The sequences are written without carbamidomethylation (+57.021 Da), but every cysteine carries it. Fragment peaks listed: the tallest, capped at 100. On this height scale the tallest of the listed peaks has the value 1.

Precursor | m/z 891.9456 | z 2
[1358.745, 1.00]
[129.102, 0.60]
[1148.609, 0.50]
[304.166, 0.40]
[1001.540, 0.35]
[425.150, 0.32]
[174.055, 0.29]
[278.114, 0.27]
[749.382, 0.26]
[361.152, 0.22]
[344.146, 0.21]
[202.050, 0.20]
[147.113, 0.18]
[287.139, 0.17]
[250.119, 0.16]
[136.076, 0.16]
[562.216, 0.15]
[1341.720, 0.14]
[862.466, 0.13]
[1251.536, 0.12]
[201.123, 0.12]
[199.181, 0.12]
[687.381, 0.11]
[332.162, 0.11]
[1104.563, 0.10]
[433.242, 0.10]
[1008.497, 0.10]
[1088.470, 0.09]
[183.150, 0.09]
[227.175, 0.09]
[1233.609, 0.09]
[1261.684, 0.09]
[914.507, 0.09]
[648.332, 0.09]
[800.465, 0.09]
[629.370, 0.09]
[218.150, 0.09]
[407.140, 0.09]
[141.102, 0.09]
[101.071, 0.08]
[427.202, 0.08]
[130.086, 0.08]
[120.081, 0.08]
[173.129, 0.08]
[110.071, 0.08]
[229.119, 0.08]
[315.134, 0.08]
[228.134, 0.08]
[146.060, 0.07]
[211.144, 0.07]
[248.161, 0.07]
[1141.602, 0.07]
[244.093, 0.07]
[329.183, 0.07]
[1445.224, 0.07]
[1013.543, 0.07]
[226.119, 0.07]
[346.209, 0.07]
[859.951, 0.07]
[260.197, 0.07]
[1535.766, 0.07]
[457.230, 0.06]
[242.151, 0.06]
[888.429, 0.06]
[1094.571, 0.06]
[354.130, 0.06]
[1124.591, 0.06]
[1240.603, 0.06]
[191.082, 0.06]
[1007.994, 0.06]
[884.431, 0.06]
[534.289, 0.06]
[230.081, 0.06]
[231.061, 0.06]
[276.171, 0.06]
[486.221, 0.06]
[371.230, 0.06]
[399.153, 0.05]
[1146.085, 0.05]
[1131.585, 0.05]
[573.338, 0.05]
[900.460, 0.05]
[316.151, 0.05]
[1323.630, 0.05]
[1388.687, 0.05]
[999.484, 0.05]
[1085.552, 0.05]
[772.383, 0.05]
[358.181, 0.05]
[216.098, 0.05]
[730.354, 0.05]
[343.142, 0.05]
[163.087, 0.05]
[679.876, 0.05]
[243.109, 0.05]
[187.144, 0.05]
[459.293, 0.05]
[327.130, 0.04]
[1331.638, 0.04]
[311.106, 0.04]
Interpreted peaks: 1358.745: y12 | 129.102: y1-H2O | 1148.609: y10 | 1001.540: y9 | 425.150: b3 | 278.114: b2 | 361.152: b3-CH4SO | 147.113: y1 | 250.119: a2 | 136.076: Imm-Y | 1341.720: y12-NH3 | 201.123: y2-NH3 | 687.381: y6 | 1261.684: y11 | 914.507: y8 | 800.465: y7 | 218.150: y2 | 407.140: b3-H2O | 101.071: Imm-Q | 130.086: y1-NH3 | 120.081: Imm-F | 329.183: y3-NH3 | 346.209: y3 | 859.951: precursor-CH4SO 2+ | 1131.585: y10-NH3 | 573.338: y5 | 358.181: M(ox)PI internal | 679.876: y12 2+ | 459.293: y4
Proposed peptide: NYM(ox)PIFSNLNNLQAK (confidence 99%)
Theoretical neutral mass: 1781.8771 Da; Share of listed intensity explained: 46%; Measured neutral mass: 1781.877 Da

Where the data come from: organism=Borreliella burgdorferi. Sample conditions: run type: fraction series; strain: B31-5A4; extract: total proteome, high pH reversed-phase fractionation; fraction: fraction 2.